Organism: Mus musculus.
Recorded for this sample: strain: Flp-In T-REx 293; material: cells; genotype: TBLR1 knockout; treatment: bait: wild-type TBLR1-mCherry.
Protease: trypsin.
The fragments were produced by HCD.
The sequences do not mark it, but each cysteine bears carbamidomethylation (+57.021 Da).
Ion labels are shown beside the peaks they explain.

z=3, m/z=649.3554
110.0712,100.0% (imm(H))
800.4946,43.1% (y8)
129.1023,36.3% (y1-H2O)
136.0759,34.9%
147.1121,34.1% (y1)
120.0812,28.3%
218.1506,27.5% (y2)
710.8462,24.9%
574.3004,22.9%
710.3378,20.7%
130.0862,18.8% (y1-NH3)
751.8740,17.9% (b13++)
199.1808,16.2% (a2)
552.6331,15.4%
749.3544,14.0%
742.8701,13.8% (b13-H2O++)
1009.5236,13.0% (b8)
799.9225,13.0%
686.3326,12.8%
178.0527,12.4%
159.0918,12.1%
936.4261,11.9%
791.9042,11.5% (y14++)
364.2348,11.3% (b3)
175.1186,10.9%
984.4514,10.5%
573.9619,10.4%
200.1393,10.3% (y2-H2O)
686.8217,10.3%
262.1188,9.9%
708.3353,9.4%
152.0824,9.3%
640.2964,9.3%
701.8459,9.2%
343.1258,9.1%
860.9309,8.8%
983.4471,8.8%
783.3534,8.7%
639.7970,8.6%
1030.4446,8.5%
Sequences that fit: {"LLHEM(ox)QIQHPTASLIAK": "80%", "LLHEM(ox)QIQHPTASIIAK": "5%"}
Leucine and isoleucine cannot be told apart here.
Precursor neutral mass: 1945.044 Da